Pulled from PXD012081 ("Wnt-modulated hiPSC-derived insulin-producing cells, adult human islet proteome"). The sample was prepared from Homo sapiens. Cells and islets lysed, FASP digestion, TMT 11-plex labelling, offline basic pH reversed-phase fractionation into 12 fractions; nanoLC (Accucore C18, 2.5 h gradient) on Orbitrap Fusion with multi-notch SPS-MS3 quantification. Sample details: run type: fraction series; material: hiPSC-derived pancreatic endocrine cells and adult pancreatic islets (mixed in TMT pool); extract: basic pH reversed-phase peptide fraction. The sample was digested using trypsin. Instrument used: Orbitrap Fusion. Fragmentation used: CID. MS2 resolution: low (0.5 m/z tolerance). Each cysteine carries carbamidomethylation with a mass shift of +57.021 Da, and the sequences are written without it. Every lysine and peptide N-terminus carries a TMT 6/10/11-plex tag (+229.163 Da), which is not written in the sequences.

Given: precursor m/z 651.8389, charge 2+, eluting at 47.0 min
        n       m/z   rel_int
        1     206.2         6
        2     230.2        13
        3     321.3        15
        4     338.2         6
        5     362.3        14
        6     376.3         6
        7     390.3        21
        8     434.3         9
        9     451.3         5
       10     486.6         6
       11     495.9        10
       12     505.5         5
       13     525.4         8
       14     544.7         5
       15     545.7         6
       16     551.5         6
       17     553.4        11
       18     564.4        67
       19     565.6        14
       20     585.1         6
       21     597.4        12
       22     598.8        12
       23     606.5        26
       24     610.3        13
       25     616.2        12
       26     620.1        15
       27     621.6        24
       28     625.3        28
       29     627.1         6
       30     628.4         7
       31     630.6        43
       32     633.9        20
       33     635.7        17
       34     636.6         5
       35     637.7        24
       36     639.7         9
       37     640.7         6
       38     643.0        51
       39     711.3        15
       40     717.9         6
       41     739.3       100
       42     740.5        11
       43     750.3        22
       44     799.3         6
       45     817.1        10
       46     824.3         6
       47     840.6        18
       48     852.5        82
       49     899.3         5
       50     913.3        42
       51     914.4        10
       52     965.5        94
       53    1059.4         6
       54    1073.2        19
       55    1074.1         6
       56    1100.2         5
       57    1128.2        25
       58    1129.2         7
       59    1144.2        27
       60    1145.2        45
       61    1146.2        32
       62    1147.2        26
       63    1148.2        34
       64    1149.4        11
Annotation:
y2+ 338.2
a1+ 362.3
b1+ 390.3
y3-NH3+ 434.3
y3+ 451.3
a2+ 525.4
b2+ 553.4
y4+ 564.4
y4+ isotope 565.6
b3+ 610.3
p-H2O++ 643.0
b4+ 739.3
y6+ 750.3
b5+ 852.5
y7+ 913.3
y7+ isotope 914.4
b6+ 965.5
Candidates:
#1 CYGEILYR | confident
Chemical formula: C56[13C]4H92N13[15N]O16S; Matched intensity: 46%; Bonds covered: 6 of 7; Protein match: GATOR2 complex protein WDR59 (WDR59, Q6PJI9); Species: Homo sapiens; Precursor neutral mass: 1301.663 Da; Order taken from the database: Y7-R8